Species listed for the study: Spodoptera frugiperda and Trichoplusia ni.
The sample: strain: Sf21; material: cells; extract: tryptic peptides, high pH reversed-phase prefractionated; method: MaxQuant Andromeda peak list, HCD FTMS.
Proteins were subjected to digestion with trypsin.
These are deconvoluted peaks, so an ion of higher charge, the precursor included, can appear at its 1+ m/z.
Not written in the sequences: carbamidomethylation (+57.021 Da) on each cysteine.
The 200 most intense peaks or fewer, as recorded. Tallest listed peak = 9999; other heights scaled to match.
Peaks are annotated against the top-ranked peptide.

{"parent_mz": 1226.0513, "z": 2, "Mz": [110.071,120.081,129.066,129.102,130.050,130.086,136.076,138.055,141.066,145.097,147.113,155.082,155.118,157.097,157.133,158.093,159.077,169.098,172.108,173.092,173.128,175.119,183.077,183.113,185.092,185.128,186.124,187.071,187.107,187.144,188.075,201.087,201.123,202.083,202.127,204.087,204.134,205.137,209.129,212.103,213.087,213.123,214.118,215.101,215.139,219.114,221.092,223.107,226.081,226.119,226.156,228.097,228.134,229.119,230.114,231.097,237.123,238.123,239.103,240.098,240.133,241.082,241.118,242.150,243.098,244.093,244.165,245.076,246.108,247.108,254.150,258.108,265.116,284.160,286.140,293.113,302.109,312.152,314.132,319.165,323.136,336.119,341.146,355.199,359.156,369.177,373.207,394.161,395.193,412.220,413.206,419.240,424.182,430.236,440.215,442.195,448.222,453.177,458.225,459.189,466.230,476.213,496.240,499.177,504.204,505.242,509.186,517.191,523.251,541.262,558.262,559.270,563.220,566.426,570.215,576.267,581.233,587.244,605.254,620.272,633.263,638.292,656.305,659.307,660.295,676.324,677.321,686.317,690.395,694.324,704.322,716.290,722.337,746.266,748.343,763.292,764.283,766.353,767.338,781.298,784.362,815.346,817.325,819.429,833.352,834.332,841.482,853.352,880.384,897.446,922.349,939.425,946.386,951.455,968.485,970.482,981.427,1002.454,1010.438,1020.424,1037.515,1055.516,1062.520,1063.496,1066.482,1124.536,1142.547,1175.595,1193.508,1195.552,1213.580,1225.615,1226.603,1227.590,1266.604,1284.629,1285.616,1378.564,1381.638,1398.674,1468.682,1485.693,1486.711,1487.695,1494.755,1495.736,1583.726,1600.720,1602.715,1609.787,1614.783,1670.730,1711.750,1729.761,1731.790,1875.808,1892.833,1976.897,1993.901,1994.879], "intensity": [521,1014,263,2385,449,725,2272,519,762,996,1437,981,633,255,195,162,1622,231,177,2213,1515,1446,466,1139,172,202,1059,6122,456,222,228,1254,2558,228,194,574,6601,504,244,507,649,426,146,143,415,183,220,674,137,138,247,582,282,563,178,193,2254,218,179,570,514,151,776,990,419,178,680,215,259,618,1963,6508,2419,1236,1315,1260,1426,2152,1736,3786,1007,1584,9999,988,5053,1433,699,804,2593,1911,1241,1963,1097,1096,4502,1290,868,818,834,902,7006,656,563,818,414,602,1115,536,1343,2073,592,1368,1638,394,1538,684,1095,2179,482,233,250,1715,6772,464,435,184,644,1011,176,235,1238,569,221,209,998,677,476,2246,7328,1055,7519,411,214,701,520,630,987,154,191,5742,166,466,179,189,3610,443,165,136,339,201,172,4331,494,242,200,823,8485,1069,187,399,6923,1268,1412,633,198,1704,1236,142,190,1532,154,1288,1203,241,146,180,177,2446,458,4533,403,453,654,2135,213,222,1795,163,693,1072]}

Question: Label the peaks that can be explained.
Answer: y1 = 147.11 | y2 = 204.13 | y3 = 319.17 | y4 = 466.23 | y5 = 656.31 | y6 = 784.36 | y7 = 897.45 | y8 = 968.49 | y9 = 1055.52 | y10 = 1142.55 | y11 = 1213.58 | y12 = 1284.63 | y13 = 1398.67 | y14 = 1485.69 | y15 = 1600.72 | y16 = 1729.76 | y17 = 1892.83 | b2 = 187.07 | b3 = 258.11 | b4 = 359.16 | b5 = 458.23 | b6 = 559.27 | b7 = 722.34 | y1-H2O = 129.10 | y1-NH3 = 130.09 | y2-H2O = 186.12 | y2-NH3 = 187.11 | y4-H2O = 448.22 | y5-H2O = 638.29 | y6-H2O = 766.35 | y6-NH3 = 767.34 | y8-NH3 = 951.46 | y9-H2O = 1037.52 | y10-H2O = 1124.54 | y12-H2O = 1266.60 | y13-NH3 = 1381.64 | y14-NH3 = 1468.68 | y16-H2O = 1711.75 | y17-NH3 = 1875.81 | b3-H2O = 240.10 | b4-H2O = 341.15 | b5-H2O = 440.22 | b6-H2O = 541.26 | b7-H2O = 704.32 | b14-H2O = 1378.56 | a2 = 159.08 | a3 = 230.11 | int AT-CO = 145.10 | int AT-H2O = 155.08 | int AI-CO = 157.13 | int AT = 173.09 | int TV-CO = 173.13 | int EA-H2O = 183.08 | int TV-H2O = 183.11 | int AI = 185.13 | int EA = 201.09 | int TV = 201.12 | int SN = 202.08 | int ASS-H2O = 228.10 | int TY-CO = 237.12 | int IQ = 242.15 | int ED = 245.08 | int ASS = 246.11 | int TY-H2O = 247.11 | int TY = 265.12 | int YE = 293.11 | int ATVT = 373.21 | int TYE = 394.16 | int W(kyn)FD = 453.18 | int TYED = 509.19 | int QW(kyn)FD = 581.23 | imm(F) = 120.08 | imm(Y) = 136.08 | b2 iso1 = 188.08 | int TV iso1 = 202.13 | y2 iso1 = 205.14

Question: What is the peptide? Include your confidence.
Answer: GEATVTYEDSNAASSAIQW(kyn)FDGK
Probability correct: 0.90

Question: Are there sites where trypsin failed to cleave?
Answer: Count: 0.

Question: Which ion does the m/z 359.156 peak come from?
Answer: m/z 359.156, ion b4, the first 4 residues (GEAT), charge 1+.

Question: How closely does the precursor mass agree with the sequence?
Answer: Since the calculated m/z is 1226.0510, the error works out to +0.3 ppm.